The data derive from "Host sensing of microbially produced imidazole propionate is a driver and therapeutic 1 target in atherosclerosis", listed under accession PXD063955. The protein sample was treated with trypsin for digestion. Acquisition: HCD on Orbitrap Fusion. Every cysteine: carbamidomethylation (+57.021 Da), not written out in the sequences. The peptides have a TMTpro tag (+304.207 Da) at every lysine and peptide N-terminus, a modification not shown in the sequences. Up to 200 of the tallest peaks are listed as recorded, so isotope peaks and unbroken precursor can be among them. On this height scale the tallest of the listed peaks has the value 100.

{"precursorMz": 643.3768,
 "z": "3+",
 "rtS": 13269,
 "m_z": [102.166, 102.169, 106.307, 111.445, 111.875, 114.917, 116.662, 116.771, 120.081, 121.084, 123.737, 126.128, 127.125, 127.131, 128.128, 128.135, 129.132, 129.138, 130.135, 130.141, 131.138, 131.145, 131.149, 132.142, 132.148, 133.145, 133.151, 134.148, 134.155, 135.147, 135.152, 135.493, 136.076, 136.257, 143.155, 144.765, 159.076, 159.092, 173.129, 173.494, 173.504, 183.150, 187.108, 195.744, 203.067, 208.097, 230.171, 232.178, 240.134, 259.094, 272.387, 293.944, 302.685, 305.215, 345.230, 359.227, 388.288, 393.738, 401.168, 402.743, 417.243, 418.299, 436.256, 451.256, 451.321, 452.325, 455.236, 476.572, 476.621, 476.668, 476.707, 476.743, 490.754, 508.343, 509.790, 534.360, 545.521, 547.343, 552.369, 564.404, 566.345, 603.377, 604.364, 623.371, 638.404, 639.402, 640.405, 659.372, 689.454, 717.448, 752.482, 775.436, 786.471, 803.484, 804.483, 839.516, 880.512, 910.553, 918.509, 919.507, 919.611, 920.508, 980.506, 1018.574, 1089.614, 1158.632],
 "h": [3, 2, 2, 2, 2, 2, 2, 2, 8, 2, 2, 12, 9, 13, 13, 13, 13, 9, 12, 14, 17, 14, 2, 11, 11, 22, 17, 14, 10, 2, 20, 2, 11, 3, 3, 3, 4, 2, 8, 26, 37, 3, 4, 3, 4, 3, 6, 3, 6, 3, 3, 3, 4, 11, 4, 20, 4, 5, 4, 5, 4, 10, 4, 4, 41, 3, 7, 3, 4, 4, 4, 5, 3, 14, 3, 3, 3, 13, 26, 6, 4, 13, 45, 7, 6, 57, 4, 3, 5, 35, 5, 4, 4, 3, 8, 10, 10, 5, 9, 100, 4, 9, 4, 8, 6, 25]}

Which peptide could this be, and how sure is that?
LEGLSDVASISTK (0.99)

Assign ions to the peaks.
b6 919.507
y3 639.402
b3 604.364
y1 451.321
b4 717.448
y2 552.369
b9-H2O 1158.632
reporter ion 133.145
reporter ion 135.152
reporter ion 131.138
reporter ion 133.151
reporter ion 130.141
reporter ion 131.145
reporter ion 134.148
reporter ion 129.132
reporter ion 128.135
reporter ion 127.131
reporter ion 128.128
b2 547.343
reporter ion 126.128
reporter ion 130.135
reporter ion 132.148
reporter ion 132.142
cleaved tag 305.215
b1 418.299
reporter ion 134.155
y5 839.516
reporter ion 129.138
b6 13C 920.508
reporter ion 127.125
b7 1018.574
b5 804.483
b8 1089.614
a4 689.454
y6 910.553
y4 752.482
SD internal 203.067
AS internal 159.076
b5-H2O 786.471
y3 13C 640.405
y2-H2O 534.360
y1 13C 452.325
reporter ion 135.147
reporter ion 131.149

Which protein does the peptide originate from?
StAR-related lipid transfer protein 4 (Stard4, Q99JV5), residues 17 to 29.

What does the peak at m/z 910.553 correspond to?
The ion observed at m/z 910.553 is y6. It represents the last 6 residues (ASISTK), charge 1+.

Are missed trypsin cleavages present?
No missed sites.

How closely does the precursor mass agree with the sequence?
The m/z should be 643.3780 in theory, so the error is -1.9 ppm.